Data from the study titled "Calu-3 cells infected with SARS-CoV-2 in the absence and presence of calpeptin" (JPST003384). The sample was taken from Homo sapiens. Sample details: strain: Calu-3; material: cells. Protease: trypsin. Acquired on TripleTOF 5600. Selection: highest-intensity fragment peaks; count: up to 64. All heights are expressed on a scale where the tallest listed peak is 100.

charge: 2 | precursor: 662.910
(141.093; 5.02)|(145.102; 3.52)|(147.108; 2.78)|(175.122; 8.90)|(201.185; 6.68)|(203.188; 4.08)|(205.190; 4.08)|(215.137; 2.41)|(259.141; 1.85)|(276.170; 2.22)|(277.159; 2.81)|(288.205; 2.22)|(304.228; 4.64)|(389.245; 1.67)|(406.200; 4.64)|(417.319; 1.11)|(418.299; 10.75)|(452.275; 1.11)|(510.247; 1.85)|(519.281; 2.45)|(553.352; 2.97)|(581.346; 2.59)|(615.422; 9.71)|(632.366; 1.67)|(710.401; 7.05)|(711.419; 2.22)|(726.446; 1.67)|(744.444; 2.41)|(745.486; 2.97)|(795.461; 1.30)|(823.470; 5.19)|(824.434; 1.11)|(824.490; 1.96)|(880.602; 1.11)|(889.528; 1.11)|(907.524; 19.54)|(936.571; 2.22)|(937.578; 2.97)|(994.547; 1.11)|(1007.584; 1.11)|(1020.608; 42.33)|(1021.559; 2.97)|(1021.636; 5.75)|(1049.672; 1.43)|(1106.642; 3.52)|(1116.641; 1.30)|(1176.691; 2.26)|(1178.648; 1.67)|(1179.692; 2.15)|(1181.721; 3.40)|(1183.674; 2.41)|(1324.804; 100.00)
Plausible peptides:
* (+304.21)-LYELIITR (prob. 0.98)
Molecular formula: C55[13C]7H105N14[15N]O16
From protein: Calpain-1 catalytic subunit (CAPN1, P07384)
Organism: Homo sapiens
Residues the ladder does not order: Y2-E3
Ion assignments: 175.122 = y1, 276.170 = y2, 389.245 = y3, 615.422 = y5, 907.524 = y7, 418.299 = b1, 710.401 = b3, 936.571 = b5, 1049.672 = b6, 259.141 = y2-NH3, 726.446 = y6-H2O, 889.528 = y7-H2O, 406.200 = int. YEL, 519.281 = int. YELI